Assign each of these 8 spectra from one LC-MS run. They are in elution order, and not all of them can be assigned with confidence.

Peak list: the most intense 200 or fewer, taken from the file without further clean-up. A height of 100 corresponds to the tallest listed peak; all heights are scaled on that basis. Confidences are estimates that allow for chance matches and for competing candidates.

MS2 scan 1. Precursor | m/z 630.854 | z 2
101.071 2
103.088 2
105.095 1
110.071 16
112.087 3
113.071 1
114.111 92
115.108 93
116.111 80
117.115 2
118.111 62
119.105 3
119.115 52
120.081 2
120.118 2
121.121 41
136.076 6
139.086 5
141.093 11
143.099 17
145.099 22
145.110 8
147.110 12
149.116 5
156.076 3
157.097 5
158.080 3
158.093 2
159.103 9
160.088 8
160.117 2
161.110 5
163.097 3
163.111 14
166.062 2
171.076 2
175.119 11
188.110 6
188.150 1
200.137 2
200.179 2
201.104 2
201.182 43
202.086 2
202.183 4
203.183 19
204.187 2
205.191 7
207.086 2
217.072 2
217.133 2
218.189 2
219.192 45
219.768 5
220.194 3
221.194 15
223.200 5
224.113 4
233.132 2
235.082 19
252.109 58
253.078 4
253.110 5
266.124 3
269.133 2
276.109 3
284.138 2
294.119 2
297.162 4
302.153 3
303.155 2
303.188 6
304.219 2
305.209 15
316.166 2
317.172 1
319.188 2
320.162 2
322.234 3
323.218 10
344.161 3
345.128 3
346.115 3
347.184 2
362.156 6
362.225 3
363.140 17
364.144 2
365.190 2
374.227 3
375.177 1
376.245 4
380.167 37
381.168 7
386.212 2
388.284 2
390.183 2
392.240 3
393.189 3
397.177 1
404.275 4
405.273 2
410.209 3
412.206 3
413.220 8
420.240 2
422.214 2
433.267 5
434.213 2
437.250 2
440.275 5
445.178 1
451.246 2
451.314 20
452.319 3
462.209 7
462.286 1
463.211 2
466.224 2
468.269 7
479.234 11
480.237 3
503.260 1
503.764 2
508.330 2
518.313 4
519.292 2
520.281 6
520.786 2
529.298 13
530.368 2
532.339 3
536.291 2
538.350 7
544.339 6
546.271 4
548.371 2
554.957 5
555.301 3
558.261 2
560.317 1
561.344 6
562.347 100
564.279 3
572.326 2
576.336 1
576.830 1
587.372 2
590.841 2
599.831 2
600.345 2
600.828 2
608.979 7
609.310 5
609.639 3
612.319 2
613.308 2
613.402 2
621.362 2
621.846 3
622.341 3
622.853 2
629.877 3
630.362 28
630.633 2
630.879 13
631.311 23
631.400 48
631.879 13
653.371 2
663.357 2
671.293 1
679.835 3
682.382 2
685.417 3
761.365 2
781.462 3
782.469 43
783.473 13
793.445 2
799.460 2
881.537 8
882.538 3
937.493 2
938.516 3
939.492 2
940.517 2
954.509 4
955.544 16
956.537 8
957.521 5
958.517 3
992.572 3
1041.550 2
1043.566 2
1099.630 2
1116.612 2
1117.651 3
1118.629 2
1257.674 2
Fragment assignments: 451.314 (y1) | 538.350 (y2) | 685.417 (y3) | 782.469 (y4) | 881.537 (y5) | 252.109 (b2) | 380.167 (b3) | 479.234 (b4) | 992.572 (y6-NH3) | 235.082 (b2-NH3) | 362.156 (b3-H2O) | 363.140 (b3-NH3) | 462.209 (b4-NH3) | 224.113 (a2) | 621.846 (precursor-H2O 2+) | 365.190 (int(HQV)) | 101.071 (Imm-Q) | 110.071 (Imm-H) | 305.209 (intact tag) | 114.111 (reporter) | 115.108 (reporter) | 116.111 (reporter) | 117.115 (reporter) | 118.111 (reporter) | 119.105 (reporter) | 119.115 (reporter) | 120.118 (reporter) | 121.121 (reporter) | 253.110 (b2 isotope) | 364.144 (b3-NH3 isotope) | 381.168 (b3 isotope) | 452.319 (y1 isotope) | 463.211 (b4-NH3 isotope) | 480.237 (b4 isotope) | 783.473 (y4 isotope) | 882.538 (y5 isotope)
Suggested sequence: NHQVPFSK(+304.21)
Confidence in the match: almost certain, 99%

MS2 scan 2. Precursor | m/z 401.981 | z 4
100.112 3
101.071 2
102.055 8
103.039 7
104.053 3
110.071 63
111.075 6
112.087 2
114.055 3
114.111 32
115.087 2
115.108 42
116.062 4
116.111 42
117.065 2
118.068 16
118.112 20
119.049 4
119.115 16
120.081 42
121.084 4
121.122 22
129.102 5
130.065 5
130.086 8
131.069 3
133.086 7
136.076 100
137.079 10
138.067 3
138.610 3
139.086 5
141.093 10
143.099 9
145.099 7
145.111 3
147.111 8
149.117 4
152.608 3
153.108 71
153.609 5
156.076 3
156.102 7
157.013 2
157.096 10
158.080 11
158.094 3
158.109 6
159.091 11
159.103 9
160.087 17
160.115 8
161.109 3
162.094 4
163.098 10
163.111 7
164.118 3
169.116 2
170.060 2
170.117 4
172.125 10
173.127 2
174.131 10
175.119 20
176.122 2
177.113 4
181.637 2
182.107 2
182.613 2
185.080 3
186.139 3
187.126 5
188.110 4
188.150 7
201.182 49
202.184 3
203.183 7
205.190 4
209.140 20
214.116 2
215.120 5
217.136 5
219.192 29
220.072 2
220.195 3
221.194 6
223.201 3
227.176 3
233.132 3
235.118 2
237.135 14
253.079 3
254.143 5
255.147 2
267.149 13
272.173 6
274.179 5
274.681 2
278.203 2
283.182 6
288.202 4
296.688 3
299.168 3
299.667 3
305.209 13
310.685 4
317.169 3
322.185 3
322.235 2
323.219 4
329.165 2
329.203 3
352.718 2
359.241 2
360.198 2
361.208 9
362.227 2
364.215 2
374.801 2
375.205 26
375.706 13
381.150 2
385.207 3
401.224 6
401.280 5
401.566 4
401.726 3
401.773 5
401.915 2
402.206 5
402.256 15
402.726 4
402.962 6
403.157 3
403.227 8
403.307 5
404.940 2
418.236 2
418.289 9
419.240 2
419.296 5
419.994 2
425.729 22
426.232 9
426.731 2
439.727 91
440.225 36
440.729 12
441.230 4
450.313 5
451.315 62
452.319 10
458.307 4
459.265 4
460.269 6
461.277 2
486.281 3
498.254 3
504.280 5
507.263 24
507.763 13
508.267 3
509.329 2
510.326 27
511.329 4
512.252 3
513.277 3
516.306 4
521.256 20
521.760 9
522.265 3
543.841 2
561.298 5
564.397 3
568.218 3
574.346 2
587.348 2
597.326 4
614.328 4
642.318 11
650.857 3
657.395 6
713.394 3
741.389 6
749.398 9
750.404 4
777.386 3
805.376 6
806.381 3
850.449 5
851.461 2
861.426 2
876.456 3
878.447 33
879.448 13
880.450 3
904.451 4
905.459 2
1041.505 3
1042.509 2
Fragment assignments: 451.315 (y1) | 564.397 (y2) | 237.135 (b2) | 254.143 (b4 2+) | 310.685 (b5 2+) | 749.398 (b6) | 375.205 (b6 2+) | 878.447 (b7) | 439.727 (b7 2+) | 1041.505 (b8) | 521.256 (b8 2+) | 861.426 (b7-NH3) | 512.252 (b8-H2O 2+) | 209.140 (a2) | 850.449 (a7) | 513.277 (int(NRLE)) | 102.055 (Imm-E) | 110.071 (Imm-H) | 112.087 (Imm-R-NH3) | 136.076 (Imm-Y) | 305.209 (intact tag) | 114.111 (reporter) | 115.108 (reporter) | 116.111 (reporter) | 118.112 (reporter) | 119.115 (reporter) | 121.122 (reporter) | 111.075 (Imm-H isotope) | 137.079 (Imm-Y isotope) | 375.706 (b6 2+ isotope) | 440.225 (b7 2+ isotope) | 440.729 (b7 2+ 2nd isotope) | 441.230 (b7 2+ 3rd isotope) | 452.319 (y1 isotope) | 521.760 (b8 2+ isotope) | 522.265 (b8 2+ 2nd isotope) | 750.404 (b6 isotope) | 879.448 (b7 isotope) | 880.450 (b7 2nd isotope) | 1042.509 (b8 isotope)
Suggested sequence: HVNRLEEYLK(+304.21)
Confidence in the match: almost certain, 99%

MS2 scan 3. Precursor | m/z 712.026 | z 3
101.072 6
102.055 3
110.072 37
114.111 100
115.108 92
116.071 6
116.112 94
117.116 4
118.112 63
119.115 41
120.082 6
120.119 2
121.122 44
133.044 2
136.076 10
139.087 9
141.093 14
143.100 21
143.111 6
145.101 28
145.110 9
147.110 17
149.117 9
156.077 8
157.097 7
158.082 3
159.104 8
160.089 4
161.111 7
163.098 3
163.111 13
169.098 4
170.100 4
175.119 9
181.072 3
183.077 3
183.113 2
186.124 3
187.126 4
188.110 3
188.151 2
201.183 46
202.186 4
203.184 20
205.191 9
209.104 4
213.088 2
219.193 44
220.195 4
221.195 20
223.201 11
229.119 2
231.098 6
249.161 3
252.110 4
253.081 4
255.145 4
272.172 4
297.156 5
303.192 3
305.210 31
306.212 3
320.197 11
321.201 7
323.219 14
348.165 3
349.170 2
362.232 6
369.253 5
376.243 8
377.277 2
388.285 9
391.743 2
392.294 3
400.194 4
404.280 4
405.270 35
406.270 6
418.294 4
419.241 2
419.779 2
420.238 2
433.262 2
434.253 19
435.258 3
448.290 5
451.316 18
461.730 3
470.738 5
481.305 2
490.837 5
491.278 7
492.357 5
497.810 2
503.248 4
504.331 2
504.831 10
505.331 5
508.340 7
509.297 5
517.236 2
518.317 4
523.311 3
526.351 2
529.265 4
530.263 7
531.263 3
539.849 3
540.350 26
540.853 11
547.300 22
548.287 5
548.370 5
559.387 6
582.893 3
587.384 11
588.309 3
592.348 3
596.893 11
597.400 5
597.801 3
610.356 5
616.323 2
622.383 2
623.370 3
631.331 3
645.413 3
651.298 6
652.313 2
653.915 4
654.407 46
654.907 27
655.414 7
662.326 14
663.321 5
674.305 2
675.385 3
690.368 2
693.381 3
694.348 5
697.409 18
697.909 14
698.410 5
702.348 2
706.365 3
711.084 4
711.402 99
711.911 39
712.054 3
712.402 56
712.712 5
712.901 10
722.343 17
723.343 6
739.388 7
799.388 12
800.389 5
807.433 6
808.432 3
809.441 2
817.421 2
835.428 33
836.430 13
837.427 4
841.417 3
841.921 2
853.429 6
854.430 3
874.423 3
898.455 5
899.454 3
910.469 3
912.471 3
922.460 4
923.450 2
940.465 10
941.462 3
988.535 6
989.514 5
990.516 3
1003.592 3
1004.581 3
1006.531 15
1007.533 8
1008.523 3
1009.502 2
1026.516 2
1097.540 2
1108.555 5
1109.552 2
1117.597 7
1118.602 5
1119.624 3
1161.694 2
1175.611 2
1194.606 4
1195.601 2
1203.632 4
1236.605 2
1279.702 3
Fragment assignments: 175.119 (y1) | 272.172 (y2) | 419.241 (y3) | 547.300 (y4) | 662.326 (y5) | 799.388 (y6) | 400.194 (y6 2+) | 898.455 (y7) | 1026.516 (y8) | 1097.540 (y9) | 1194.606 (y10) | 597.801 (y10 2+) | 362.232 (b1) | 509.297 (b2) | 610.356 (b3) | 739.388 (b4) | 853.429 (b5) | 940.465 (b6) | 1108.555 (b8) | 1236.605 (b9) | 255.145 (y2-NH3) | 530.263 (y4-NH3) | 1009.502 (y8-NH3) | 592.348 (b3-H2O) | 835.428 (b5-H2O) | 922.460 (b6-H2O) | 923.450 (b6-NH3) | 481.305 (a2) | 711.402 (a4) | 912.471 (a6) | 297.156 (int(PAQ)) | 101.072 (Imm-Q) | 102.055 (Imm-E) | 110.072 (Imm-H) | 305.210 (intact tag) | 114.111 (reporter) | 115.108 (reporter) | 116.112 (reporter) | 117.116 (reporter) | 118.112 (reporter) | 119.115 (reporter) | 120.119 (reporter) | 121.122 (reporter) | 306.212 (intact tag isotope) | 531.263 (y4-NH3 isotope) | 712.402 (a4 isotope) | 800.389 (y6 isotope) | 836.430 (b5-H2O isotope) | 837.427 (b5-H2O 2nd isotope) | 854.430 (b5 isotope) | 899.454 (y7 isotope) | 941.462 (b6 isotope) | 1109.552 (b8 isotope) | 1195.601 (y10 isotope)
Suggested sequence: (+304.21)-GFTENSPAQVHN(+0.98)QFPR
Confidence in the match: almost certain, 98%

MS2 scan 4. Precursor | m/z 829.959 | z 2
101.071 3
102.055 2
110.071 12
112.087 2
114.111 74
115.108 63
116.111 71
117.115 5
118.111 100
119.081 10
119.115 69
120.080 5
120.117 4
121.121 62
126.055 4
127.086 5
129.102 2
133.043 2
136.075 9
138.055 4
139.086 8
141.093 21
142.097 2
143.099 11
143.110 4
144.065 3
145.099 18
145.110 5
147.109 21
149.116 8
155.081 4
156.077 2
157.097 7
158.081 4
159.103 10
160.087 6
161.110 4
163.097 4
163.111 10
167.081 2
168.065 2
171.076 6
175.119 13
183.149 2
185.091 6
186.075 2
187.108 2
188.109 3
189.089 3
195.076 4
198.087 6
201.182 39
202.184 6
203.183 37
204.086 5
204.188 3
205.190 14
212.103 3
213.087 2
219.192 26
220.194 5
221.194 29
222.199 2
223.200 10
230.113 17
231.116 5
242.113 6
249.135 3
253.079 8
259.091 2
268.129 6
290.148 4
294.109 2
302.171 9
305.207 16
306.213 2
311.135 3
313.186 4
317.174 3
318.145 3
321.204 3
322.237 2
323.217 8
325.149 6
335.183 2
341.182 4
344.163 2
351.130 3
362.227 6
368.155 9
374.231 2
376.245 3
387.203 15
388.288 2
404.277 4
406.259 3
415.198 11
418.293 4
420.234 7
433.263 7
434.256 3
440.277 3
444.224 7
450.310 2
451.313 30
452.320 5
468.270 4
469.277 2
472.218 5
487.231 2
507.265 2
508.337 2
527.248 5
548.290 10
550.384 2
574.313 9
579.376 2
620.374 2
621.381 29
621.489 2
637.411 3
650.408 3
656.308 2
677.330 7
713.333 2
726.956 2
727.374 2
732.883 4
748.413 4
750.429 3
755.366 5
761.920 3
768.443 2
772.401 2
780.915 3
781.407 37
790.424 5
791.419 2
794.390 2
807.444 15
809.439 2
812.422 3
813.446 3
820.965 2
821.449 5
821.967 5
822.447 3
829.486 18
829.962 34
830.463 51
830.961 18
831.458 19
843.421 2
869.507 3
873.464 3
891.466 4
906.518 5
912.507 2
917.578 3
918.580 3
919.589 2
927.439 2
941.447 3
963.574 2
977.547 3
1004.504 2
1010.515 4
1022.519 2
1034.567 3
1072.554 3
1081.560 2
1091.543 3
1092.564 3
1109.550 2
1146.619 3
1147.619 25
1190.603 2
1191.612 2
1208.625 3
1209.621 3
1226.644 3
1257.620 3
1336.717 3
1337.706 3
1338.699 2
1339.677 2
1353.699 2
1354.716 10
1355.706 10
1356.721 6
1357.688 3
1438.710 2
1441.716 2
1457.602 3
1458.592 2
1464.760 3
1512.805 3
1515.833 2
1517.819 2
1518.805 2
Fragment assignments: 451.313 (y1) | 550.384 (y2) | 637.411 (y3) | 768.443 (y4) | 869.507 (y5) | 1226.644 (y8) | 433.263 (b1) | 548.290 (b2) | 677.330 (b3) | 790.424 (b4) | 891.466 (b5) | 1022.519 (b6) | 1109.550 (b7) | 620.374 (y3-NH3) | 750.429 (y4-H2O) | 1208.625 (y8-H2O) | 1209.621 (y8-NH3) | 772.401 (b4-H2O) | 873.464 (b5-H2O) | 1004.504 (b6-H2O) | 1091.543 (b7-H2O) | 1190.603 (b8-H2O) | 820.965 (precursor-H2O 2+) | 821.449 (precursor-NH3 2+) | 102.055 (Imm-E) | 305.207 (intact tag) | 114.111 (reporter) | 115.108 (reporter) | 116.111 (reporter) | 117.115 (reporter) | 118.111 (reporter) | 119.115 (reporter) | 120.117 (reporter) | 121.121 (reporter) | 306.213 (intact tag isotope) | 452.320 (y1 isotope) | 1191.612 (b8-H2O isotope)
Suggested sequence: (+304.21)-QDELTMSVK(+304.21)
Confidence in the match: about even, 60%
Competing matches: none of these, about even, 40%

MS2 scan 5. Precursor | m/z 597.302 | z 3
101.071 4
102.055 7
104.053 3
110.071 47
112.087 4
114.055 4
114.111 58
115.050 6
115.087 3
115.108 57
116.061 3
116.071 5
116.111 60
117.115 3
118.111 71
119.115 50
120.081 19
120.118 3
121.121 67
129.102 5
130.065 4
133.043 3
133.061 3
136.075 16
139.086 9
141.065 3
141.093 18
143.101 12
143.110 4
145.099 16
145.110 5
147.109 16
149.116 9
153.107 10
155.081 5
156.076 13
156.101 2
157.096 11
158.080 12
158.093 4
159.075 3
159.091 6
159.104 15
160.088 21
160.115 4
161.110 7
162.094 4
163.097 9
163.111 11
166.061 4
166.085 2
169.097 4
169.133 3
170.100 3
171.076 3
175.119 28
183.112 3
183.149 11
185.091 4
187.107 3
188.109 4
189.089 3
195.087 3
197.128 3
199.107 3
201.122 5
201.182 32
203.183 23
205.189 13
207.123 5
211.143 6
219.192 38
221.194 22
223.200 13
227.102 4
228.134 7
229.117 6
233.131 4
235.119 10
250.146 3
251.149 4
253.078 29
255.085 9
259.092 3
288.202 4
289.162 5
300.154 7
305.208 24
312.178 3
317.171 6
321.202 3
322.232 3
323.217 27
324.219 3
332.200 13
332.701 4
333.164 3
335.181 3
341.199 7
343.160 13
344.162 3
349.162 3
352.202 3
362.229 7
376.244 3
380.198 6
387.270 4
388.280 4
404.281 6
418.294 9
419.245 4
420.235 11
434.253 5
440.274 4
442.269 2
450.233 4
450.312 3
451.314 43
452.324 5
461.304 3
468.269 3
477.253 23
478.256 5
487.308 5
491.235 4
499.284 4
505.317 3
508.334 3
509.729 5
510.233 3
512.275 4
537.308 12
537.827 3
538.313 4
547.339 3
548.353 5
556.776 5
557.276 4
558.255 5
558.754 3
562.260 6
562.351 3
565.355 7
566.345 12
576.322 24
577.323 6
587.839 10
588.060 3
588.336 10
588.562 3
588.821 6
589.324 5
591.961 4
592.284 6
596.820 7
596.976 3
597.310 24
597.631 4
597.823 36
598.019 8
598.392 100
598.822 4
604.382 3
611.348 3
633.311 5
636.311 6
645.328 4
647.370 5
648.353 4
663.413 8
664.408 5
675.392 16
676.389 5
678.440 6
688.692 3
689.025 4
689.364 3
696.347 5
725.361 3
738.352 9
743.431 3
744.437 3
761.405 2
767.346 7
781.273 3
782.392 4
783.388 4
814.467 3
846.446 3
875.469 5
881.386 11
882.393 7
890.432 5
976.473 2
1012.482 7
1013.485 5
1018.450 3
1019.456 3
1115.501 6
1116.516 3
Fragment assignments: 175.119 (y1) | 450.233 (y4) | 636.311 (y5) | 767.346 (y6) | 881.386 (y7) | 1018.450 (y8) | 509.729 (y8 2+) | 1115.501 (y9) | 558.255 (y9 2+) | 362.229 (b1) | 477.253 (b2) | 576.322 (b3) | 675.392 (b4) | 512.275 (b7 2+) | 158.093 (y1-NH3) | 104.053 (Imm-M) | 110.071 (Imm-H) | 112.087 (Imm-R-NH3) | 159.091 (Imm-W) | 305.208 (intact tag) | 114.111 (reporter) | 115.108 (reporter) | 116.111 (reporter) | 117.115 (reporter) | 118.111 (reporter) | 119.115 (reporter) | 120.118 (reporter) | 121.121 (reporter) | 478.256 (b2 isotope) | 510.233 (y8 2+ isotope) | 558.754 (y9 2+ isotope) | 577.323 (b3 isotope) | 882.393 (y7 isotope)
Suggested sequence: (+304.21)-GDVVPHNMWSTSR
Confidence in the match: almost certain, 99%

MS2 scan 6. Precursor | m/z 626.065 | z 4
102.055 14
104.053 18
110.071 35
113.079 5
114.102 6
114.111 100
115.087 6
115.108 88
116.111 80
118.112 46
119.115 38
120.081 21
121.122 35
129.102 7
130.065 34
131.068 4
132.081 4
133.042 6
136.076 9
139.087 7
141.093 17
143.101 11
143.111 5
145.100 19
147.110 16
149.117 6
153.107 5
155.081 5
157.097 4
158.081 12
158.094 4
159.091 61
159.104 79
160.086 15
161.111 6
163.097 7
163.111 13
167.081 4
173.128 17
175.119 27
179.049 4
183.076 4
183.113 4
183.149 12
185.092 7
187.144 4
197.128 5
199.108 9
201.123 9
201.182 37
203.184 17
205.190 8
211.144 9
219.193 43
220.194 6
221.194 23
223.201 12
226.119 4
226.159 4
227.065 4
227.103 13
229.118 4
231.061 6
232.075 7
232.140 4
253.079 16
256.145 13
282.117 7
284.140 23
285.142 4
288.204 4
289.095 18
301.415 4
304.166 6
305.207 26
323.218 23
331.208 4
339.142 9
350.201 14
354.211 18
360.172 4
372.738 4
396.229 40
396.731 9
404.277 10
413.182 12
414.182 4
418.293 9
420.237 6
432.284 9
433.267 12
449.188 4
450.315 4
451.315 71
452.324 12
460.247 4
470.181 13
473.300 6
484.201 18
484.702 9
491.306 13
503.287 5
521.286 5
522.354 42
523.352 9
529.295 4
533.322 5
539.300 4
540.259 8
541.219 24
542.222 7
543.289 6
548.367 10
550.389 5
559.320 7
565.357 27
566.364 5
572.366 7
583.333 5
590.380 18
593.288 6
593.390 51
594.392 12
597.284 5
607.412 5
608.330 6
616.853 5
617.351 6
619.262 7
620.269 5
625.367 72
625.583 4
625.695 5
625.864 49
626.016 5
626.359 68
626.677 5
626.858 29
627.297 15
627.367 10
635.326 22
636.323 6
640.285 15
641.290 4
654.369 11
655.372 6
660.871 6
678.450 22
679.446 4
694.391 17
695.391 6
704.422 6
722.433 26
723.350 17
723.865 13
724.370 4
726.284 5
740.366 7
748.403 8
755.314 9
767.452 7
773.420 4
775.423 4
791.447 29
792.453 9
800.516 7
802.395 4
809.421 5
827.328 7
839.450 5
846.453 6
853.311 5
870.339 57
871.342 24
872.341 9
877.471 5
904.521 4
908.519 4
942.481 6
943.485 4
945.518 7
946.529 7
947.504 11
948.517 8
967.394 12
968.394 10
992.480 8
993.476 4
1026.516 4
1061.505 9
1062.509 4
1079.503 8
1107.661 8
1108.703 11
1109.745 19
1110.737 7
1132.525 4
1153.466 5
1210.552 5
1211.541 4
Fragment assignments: 451.315 (y1) | 226.159 (y1 2+) | 565.357 (y3) | 694.391 (y4) | 791.447 (y5) | 396.229 (y5 2+) | 433.267 (b1) | 635.326 (b3) | 748.403 (b4) | 992.480 (b6) | 1079.503 (b7) | 1210.552 (b8) | 491.306 (y2-NH3) | 1061.505 (b7-H2O) | 102.055 (Imm-E) | 104.053 (Imm-M) | 133.042 (Imm-C(cam)) | 114.102 (reporter) | 114.111 (reporter) | 115.108 (reporter) | 116.111 (reporter) | 118.112 (reporter) | 119.115 (reporter) | 121.122 (reporter) | 396.731 (y5 2+ isotope) | 566.364 (y3 isotope) | 695.391 (y4 isotope) | 792.453 (y5 isotope) | 993.476 (b6 isotope) | 1062.509 (b7-H2O isotope)
Suggested sequence: (+304.21)-QSDIEDSMIC(+57.02)AGVPEGGK(+304.21)
Confidence in the match: almost certain, 99%

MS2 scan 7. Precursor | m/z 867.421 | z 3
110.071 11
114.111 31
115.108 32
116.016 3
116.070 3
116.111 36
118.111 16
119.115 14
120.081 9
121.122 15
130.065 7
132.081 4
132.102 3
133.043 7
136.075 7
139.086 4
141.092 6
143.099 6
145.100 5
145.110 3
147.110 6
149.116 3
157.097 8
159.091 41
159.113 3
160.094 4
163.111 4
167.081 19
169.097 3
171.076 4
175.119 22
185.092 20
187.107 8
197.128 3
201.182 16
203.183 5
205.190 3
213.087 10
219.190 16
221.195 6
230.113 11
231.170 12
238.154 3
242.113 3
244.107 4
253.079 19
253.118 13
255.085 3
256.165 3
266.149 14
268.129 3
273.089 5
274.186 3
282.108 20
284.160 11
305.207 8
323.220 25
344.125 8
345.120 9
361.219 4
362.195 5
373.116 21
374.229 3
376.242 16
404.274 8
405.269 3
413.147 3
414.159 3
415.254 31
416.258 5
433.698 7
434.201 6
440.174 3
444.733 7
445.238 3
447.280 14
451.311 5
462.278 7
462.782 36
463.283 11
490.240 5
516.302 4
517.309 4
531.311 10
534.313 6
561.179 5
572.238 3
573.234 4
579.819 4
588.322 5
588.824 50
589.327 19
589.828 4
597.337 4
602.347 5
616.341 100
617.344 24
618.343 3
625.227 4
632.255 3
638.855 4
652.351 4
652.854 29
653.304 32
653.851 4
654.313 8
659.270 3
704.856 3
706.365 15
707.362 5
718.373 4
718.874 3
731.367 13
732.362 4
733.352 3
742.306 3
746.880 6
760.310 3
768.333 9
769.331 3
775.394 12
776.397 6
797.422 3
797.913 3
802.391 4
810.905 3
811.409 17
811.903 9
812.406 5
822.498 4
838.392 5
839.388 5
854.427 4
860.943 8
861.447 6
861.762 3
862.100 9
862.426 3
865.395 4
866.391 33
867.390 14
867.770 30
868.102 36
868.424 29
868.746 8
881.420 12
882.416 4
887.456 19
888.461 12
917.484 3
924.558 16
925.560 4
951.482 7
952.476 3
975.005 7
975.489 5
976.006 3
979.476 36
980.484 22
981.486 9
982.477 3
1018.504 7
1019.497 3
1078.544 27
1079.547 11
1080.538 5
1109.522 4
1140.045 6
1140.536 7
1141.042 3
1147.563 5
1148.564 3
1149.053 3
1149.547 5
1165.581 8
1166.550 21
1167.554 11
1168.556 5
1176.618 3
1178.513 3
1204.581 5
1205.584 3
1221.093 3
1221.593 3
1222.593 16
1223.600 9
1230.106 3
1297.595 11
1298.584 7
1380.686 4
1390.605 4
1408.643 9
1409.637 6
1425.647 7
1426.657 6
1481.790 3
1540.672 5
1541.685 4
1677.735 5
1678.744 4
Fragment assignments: 175.119 (y1) | 653.304 (y5) | 768.333 (y6) | 881.420 (y7) | 1109.522 (y9) | 1166.550 (y10) | 1297.595 (y11) | 1425.647 (y12) | 1540.672 (y13) | 1677.735 (y14) | 1408.643 (y12-NH3) | 1140.045 (b17-H2O 2+) | 1204.581 (b18-H2O 2+) | 110.071 (Imm-H) | 114.111 (reporter) | 115.108 (reporter) | 116.111 (reporter) | 118.111 (reporter) | 119.115 (reporter) | 121.122 (reporter) | 654.313 (y5 isotope) | 769.331 (y6 isotope) | 882.416 (y7 isotope) | 1167.554 (y10 isotope) | 1168.556 (y10 2nd isotope) | 1409.637 (y12-NH3 isotope) | 1426.657 (y12 isotope) | 1541.685 (y13 isotope) | 1678.744 (y14 isotope)
Suggested sequence: (+304.21)-FRSLDHDQMGEVLDAMFER
Confidence in the match: highly likely, 90%

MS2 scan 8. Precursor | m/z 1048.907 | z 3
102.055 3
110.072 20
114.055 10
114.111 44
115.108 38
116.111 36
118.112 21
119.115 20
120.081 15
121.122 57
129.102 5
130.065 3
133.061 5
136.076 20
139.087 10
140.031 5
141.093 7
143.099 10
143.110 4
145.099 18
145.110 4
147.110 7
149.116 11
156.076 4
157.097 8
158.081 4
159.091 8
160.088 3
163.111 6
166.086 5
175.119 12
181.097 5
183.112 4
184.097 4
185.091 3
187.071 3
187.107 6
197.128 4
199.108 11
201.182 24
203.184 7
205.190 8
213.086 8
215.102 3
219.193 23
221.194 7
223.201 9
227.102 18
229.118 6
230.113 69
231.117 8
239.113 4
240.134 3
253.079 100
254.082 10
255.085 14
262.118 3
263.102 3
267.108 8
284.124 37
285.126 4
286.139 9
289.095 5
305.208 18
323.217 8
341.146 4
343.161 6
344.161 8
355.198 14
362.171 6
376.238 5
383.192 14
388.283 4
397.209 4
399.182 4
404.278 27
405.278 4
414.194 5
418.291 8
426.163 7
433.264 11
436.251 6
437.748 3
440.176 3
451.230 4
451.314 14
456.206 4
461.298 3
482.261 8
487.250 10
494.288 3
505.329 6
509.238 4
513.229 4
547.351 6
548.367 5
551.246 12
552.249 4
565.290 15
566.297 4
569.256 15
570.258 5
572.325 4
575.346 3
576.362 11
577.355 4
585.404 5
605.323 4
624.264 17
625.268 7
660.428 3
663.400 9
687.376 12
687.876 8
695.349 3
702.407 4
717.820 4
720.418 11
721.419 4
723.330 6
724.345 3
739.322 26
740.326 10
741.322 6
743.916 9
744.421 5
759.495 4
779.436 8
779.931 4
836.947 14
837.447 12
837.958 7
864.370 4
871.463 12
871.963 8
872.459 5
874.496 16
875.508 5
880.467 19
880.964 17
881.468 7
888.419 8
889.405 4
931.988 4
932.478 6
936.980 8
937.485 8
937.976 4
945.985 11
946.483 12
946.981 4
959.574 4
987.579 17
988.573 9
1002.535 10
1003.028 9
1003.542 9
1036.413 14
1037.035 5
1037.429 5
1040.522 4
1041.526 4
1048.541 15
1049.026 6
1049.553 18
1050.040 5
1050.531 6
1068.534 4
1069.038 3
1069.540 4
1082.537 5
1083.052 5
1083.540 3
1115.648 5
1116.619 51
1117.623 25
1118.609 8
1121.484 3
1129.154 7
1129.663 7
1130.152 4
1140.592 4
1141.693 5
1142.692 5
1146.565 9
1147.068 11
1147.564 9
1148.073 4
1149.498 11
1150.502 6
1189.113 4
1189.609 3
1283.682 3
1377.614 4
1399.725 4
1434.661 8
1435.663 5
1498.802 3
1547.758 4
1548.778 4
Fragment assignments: 166.086 (y1) | 888.419 (y7) | 404.278 (b1) | 505.329 (b2) | 576.362 (b3) | 663.400 (b4) | 720.418 (b5) | 874.496 (b7) | 987.579 (b8) | 1116.619 (b9) | 1399.725 (b12) | 1498.802 (b13) | 1129.154 (b17 2+) | 362.171 (y3-H2O) | 509.238 (y4-H2O) | 702.407 (b5-H2O) | 548.367 (a3) | 102.055 (Imm-E) | 136.076 (Imm-Y) | 114.111 (reporter) | 115.108 (reporter) | 116.111 (reporter) | 118.112 (reporter) | 119.115 (reporter) | 121.122 (reporter) | 405.278 (b1 isotope) | 721.419 (b5 isotope) | 875.508 (b7 isotope) | 1117.623 (b9 isotope) | 1129.663 (b17 2+ isotope)
Suggested sequence: (+304.21)-VTASGPGLEPEGVVINK(+304.21)PTYFDVF
Confidence in the match: highly likely, 90%

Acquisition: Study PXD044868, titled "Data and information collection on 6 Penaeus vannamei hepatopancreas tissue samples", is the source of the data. The sample derives from Penaeus vannamei. Experimental condition: material: hepatopancreas; treatment: white spot syndrome virus infection; time: 12 h post infection. Digestion enzyme: trypsin. Mass spectrometer: Q Exactive HF.